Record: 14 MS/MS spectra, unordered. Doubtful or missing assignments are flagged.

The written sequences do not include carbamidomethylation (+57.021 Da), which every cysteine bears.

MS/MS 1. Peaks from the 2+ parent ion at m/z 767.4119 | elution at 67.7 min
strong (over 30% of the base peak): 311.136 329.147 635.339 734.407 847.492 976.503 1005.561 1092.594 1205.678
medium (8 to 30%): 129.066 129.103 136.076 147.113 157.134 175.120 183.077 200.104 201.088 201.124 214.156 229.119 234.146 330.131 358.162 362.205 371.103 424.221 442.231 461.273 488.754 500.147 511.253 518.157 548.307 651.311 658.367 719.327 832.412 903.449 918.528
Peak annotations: {"147.113": "y1 +K", "234.146": "y2 +S", "362.205": "y3 +Q", "461.273": "y4 +V", "548.307": "y5 +S", "635.339": "y6 +S", "734.407": "y7 +V", "847.492": "y8 +I", "918.528": "y9 +A", "1005.561": "y10 +S", "1092.594": "y11 +S", "1205.678": "y12 +I", "201.088": "b2 +EA", "329.147": "b3 +Q", "442.231": "b4 +I", "129.103": "y1-H2O", "658.367": "y13-H2O++", "183.077": "b2-H2O", "311.136": "b3-H2O", "424.221": "b4-H2O", "511.253": "b5-H2O", "200.104": "AQ internal", "201.124": "IS internal"}
Sequence: EAQISSAIVSSVQSK (confidence 99%)
Modified residues: none
Protein match: Splicing factor, suppressor of white-apricot homolog (SFSWAP, Q12872)
Location: 913-927

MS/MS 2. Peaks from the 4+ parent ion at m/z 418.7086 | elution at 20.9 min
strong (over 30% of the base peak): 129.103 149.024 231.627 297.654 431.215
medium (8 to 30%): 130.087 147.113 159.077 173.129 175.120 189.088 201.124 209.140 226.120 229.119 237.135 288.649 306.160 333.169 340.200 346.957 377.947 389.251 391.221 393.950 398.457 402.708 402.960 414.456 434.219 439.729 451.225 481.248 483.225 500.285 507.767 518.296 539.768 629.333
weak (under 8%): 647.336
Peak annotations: {"147.113": "y1 +K", "389.251": "y3 +NK", "518.296": "y4 +E", "647.336": "y5 +E", "483.225": "y8++ +GNM(+15.99)", "539.768": "y9++ +L", "237.135": "b2 +HV", "297.654": "b5++ +NKD", "439.729": "b8++ +LGN", "129.103": "y1-H2O", "130.087": "y1-NH3", "500.285": "y4-H2O", "629.333": "y5-H2O", "451.225": "y8-CH4SO++", "507.767": "y9-CH4SO++", "333.169": "b3-H2O", "231.627": "b4-NH3++", "288.649": "b5-H2O++", "431.215": "b8-NH3++", "209.140": "a2", "402.708": "prec-CH4SO++++", "414.456": "prec-NH3++++", "201.124": "DL-CO internal", "229.119": "DL internal", "402.960": "prec-CH4SO++++ iso1"}
Sequence: HVNKDLGNM(+15.99)EENKK (confidence 99%)
Modified residues: oxidation on M9
Protein match: CD166 antigen (ALCAM, Q13740)
Location: 560-573

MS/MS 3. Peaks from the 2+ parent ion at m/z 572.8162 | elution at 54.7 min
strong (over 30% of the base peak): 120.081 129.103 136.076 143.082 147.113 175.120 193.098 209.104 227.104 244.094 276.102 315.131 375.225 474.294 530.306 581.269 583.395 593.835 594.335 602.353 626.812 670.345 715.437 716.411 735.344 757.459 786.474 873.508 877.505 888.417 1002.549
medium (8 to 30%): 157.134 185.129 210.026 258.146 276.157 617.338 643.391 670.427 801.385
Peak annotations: {"147.113": "y1 +K", "276.157": "y2 +E", "375.225": "y3 +V", "474.294": "y4 +V", "602.353": "y5 +Q", "715.437": "y6 +L", "786.474": "y7 +A", "873.508": "y8 +S", "1002.549": "y9 +E", "143.082": "b2 +AA", "129.103": "y1-H2O", "258.146": "y2-H2O"}
Sequence: AAESALQVVEK (confidence 99%)
Modified residues: none
Protein match: Elongin-A (ELOA, Q14241)
Location: 2-12

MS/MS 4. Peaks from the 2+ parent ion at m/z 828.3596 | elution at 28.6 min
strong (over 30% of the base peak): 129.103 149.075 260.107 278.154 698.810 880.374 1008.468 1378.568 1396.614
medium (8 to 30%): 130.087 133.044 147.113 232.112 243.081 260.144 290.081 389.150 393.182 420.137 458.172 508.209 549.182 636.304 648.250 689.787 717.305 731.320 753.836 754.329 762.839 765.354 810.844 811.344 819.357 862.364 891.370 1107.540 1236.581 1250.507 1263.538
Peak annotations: {"147.113": "y1 +K", "278.154": "y2 +M", "393.182": "y3 +D", "508.209": "y4 +D", "636.304": "y5 +K", "765.354": "y6 +E", "880.374": "y7 +D", "1008.468": "y8 +K", "1107.540": "y9 +V", "1236.581": "y10 +E", "1396.614": "y11 +C", "698.810": "y11++", "762.839": "y12++ +Q", "260.107": "b2 +MQ", "420.137": "b3 +C", "549.182": "b4 +E", "648.250": "b5 +V", "891.370": "b7 +KD", "1263.538": "b10 +EKD", "1378.568": "b11 +D", "689.787": "b11++", "129.103": "y1-H2O", "130.087": "y1-NH3", "260.144": "y2-H2O", "862.364": "y7-H2O", "753.836": "y12-H2O++", "754.329": "y12-NH3++", "243.081": "b2-NH3", "232.112": "a2", "819.357": "prec-H2O++", "290.081": "CE internal", "389.150": "CEV internal", "133.044": "immonium C(cam)"}
Sequence: MQCEVKDEKDDMK (confidence 99%)
Modified residues: only the fixed ones
Protein match: Protein LLP homolog (LLPH, Q9BRT6)
Location: 62-74

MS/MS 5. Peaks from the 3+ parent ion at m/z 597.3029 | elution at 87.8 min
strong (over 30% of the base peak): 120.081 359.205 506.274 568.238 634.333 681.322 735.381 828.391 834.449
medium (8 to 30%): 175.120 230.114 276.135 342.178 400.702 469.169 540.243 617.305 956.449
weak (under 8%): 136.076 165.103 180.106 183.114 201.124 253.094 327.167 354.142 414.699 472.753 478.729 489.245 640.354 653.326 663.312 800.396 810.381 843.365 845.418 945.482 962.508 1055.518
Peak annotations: {"175.120": "y1 +R", "359.205": "y3 +PS", "180.106": "y3++", "506.274": "y4 +F", "634.333": "y5 +Q", "735.381": "y6 +T", "834.449": "y7 +V", "962.508": "y8 +Q", "354.142": "b3 +SEH", "469.169": "b4 +D", "568.238": "b5 +V", "681.322": "b6 +L", "828.391": "b7 +F", "414.699": "b7++", "956.449": "b8 +Q", "478.729": "b8++", "1055.518": "b9 +V", "342.178": "y3-NH3", "489.245": "y4-NH3", "617.305": "y5-NH3", "945.482": "y8-NH3", "472.753": "y8-H2O++", "663.312": "b6-H2O", "810.381": "b7-H2O", "540.243": "a5", "653.326": "a6", "800.396": "a7", "183.114": "VT-H2O internal", "201.124": "VT internal", "230.114": "TQ internal", "253.094": "HD internal", "276.135": "FQ internal", "120.081": "immonium F"}
Sequence: SEHDVLFQVTQFPSR (confidence 99%)
Modified residues: none
Protein match: Chondroitin sulfate proteoglycan 4 (CSPG4, Q6UVK1)
Location: 1743-1757

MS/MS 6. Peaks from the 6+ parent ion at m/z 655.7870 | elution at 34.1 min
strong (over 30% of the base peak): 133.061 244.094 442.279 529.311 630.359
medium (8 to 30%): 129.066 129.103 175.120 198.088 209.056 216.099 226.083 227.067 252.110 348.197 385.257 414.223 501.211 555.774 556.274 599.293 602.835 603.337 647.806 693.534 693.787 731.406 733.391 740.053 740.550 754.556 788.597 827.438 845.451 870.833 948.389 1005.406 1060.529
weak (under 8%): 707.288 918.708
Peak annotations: {"175.120": "y1 +R", "385.257": "y3 +PI", "442.279": "y4 +G", "529.311": "y5 +S", "630.359": "y6 +T", "731.406": "y7 +T", "845.451": "y8 +N", "244.094": "b2 +DQ", "1005.406": "b30+++", "827.438": "y8-H2O", "414.223": "y8-H2O++", "226.083": "b2-H2O", "227.067": "b2-NH3", "216.099": "a2", "129.066": "GA internal", "501.211": "DTFH internal"}
Sequence: DQDTFHPSGGSHTTHGSESDGHSHGSQEGGANTTSGPIR (confidence 60%)

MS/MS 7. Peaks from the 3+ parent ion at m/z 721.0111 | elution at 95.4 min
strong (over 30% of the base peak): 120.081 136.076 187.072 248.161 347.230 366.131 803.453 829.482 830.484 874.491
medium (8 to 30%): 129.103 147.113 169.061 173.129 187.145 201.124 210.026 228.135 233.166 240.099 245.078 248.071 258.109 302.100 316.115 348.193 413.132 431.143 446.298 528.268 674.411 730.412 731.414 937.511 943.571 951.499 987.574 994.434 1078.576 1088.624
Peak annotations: {"147.113": "y1 +K", "248.161": "y2 +T", "347.230": "y3 +V", "446.298": "y4 +V", "674.411": "y6 +DL", "803.453": "y7 +E", "874.491": "y8 +A", "987.574": "y9 +I", "1088.624": "y10 +T", "187.072": "b2 +(+42.01)-SG", "316.115": "b3 +E", "431.143": "b4 +D", "129.103": "y1-H2O", "169.061": "b2-H2O", "413.132": "b4-H2O", "173.129": "VT-CO internal", "201.124": "VT internal", "240.099": "EQ-H2O internal", "245.078": "ED internal", "258.109": "EQ internal", "302.100": "GED internal"}
Sequence: (+42.01)-SGEDEQQEQTIAEDLVVTK (confidence 99%)
Modified residues: acetylation on the N-terminus
Protein match: Proliferation-associated protein 2G4 (PA2G4, Q9UQ80)
Location: 2-20

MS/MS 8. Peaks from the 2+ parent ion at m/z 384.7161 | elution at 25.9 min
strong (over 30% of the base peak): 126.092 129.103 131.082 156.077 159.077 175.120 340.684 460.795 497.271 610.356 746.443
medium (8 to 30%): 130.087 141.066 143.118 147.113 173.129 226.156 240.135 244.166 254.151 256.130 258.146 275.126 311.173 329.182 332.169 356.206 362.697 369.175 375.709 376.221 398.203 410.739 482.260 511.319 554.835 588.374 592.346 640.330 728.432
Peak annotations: {"147.113": "y1 +K", "244.166": "y2 +P", "640.330": "y6", "226.156": "b2 +KP", "129.103": "y1-H2O", "130.087": "y1-NH3", "375.709": "prec-H2O++"}
Sequence: KPDSPPK (confidence 90%)
Modified residues: none
Protein match: Remodeling and spacing factor 1 (RSF1, Q96T23)
Location: 745-751

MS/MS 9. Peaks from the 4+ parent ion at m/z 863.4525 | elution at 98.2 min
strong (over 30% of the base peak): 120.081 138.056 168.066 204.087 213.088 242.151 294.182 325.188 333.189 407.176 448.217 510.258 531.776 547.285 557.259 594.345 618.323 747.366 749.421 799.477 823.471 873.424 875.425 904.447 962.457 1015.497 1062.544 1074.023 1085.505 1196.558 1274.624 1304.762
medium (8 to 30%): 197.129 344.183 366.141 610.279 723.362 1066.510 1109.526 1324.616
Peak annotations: {"610.279": "y4", "723.362": "y5 +L", "1062.544": "y8 +PEL", "531.776": "y8++", "1274.624": "y10 +PD", "904.447": "y16++", "1074.023": "y20++", "823.471": "b8", "1304.762": "b13", "594.345": "b12-H2O++", "325.188": "AVPG internal", "120.081": "immonium F"}
Sequence: KVEPGQAIPLTAVPGQGPPPGGQPDPELLQFCR (confidence 60%)

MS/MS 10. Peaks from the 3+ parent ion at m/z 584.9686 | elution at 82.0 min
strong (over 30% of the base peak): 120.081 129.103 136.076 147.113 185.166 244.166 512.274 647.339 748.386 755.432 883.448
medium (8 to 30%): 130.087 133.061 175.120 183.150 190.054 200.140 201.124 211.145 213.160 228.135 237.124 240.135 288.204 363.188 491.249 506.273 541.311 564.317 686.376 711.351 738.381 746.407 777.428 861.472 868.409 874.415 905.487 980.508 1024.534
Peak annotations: {"147.113": "y1 +K", "363.188": "y3 +TD", "491.249": "y4 +Q", "647.339": "y6 +GV", "748.386": "y7 +T", "861.472": "y8 +L", "1024.534": "y9 +Y", "129.103": "y1-H2O", "130.087": "y1-NH3", "237.124": "y4-H2O++", "240.135": "b2-H2O", "564.317": "b5-H2O", "711.351": "b6-H2O", "874.415": "b7-H2O", "136.076": "immonium Y"}
Sequence: EKNPLM(+15.99)YLTGVQTDK (confidence 99%)
Modified residues: oxidation on M6
Protein match: Integrin alpha-2 (ITGA2, P17301)
Location: 999-1013

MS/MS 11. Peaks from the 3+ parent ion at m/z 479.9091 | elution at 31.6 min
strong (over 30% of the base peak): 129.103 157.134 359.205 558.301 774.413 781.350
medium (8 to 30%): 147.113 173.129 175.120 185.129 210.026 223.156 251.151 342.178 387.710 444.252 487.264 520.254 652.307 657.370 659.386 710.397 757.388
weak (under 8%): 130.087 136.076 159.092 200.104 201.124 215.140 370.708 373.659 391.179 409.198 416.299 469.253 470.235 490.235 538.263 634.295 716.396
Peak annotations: {"175.120": "y1 +R", "359.205": "y3 +PS", "487.264": "y4 +Q", "558.301": "y5 +A", "657.370": "y6 +V", "251.151": "b2 +HL", "538.263": "b5 +EGT", "652.307": "b6 +N", "781.350": "b7 +E", "391.179": "b7++", "342.178": "y3-NH3", "469.253": "y4-H2O", "470.235": "y4-NH3", "520.254": "b5-H2O", "634.295": "b6-H2O", "223.156": "a2", "200.104": "AQ internal"}
Sequence: HLEGTNEVAQPSR (confidence 99%)
Modified residues: none
Protein match: E3 ubiquitin-protein ligase Topors (TOPORS, Q9NS56)
Location: 802-814

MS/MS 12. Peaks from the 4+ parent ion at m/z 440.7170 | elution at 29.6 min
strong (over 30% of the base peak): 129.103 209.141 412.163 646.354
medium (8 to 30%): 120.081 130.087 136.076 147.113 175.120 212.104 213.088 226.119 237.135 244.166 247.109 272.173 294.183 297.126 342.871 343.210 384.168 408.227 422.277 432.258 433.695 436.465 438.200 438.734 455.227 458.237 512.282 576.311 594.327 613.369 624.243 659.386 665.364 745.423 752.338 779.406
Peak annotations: {"147.113": "y1 +K", "294.183": "y2 +F", "422.277": "y3 +K", "594.327": "y5 +GD", "665.364": "y6 +A", "779.406": "y7 +N", "438.734": "y8++ +P", "129.103": "y1-H2O", "130.087": "y1-NH3", "576.311": "y5-H2O", "412.163": "b3-H2O", "624.243": "b5-H2O", "752.338": "b6-H2O", "433.695": "b7-H2O++", "436.465": "prec-NH3++++", "455.227": "PDKN internal", "120.081": "immonium F", "136.076": "immonium Y"}
Sequence: EYHPDKNPNAGDKFK (confidence 99%)
Modified residues: none
Protein match: DnaJ homolog subfamily A member 2 (DNAJA2, O60884)
Location: 34-48

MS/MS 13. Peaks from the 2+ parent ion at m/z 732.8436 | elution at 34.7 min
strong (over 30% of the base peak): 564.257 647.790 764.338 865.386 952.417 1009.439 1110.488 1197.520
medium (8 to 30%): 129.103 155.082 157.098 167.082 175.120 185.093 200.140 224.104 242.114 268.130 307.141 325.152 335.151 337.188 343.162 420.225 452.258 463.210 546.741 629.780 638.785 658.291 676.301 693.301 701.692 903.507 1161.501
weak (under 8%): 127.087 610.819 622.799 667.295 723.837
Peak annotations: {"175.120": "y1 +R", "335.151": "y2 +C", "463.210": "y3 +Q", "564.257": "y4 +T", "693.301": "y5 +E", "764.338": "y6 +A", "865.386": "y7 +T", "952.417": "y8 +S", "1009.439": "y9 +G", "1110.488": "y10 +T", "1197.520": "y11 +S", "647.790": "y12++ +P", "676.301": "y13++ +G", "546.741": "y10-H2O++", "638.785": "y12-H2O++", "667.295": "y13-H2O++", "337.188": "b4-H2O", "723.837": "prec-H2O++", "127.087": "GP-CO internal", "155.082": "GP internal", "157.098": "PS-CO internal", "167.082": "PS-H2O internal", "185.093": "PS internal", "224.104": "GPS-H2O internal", "242.114": "GPS internal", "343.162": "GPST internal"}
Sequence: LGPSTGSTAETQCR (confidence 99%)
Modified residues: only the fixed ones
Protein match: Zinc finger CCCH domain-containing protein 13 (ZC3H13, Q5T200)
Location: 30-43

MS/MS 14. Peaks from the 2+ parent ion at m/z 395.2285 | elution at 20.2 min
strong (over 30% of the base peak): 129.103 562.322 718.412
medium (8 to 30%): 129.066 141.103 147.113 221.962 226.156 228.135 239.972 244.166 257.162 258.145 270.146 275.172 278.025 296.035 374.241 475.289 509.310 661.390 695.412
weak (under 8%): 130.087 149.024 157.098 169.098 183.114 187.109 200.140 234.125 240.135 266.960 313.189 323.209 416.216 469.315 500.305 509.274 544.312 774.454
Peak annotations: {"147.113": "y1 +K", "275.172": "y2 +Q", "374.241": "y3 +V", "475.289": "y4 +T", "562.322": "y5 +S", "661.390": "y6 +V", "718.412": "y7 +G", "129.066": "b2 +AG", "228.135": "b3 +V", "416.216": "b5 +ST", "129.103": "y1-H2O", "130.087": "y1-NH3", "257.162": "y2-H2O", "258.145": "y2-NH3", "544.312": "y5-H2O", "200.140": "a3", "157.098": "GV internal", "169.098": "VS-H2O internal", "187.109": "VS internal"}
Sequence: AGVSTVQK (confidence 99%)
Modified residues: none
Protein match: G patch domain-containing protein 4 (GPATCH4, Q5T3I0)
Location: 430-437

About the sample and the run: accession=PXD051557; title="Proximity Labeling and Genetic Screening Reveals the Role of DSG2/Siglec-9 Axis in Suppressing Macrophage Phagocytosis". The material is from Homo sapiens. Sample conditions: strain: A375 melanoma cell line; material: cells; extract: streptavidin enrichment of biotinylated proteins. The proteins underwent trypsin digestion. Precursors were fragmented using HCD; instrument: Q Exactive.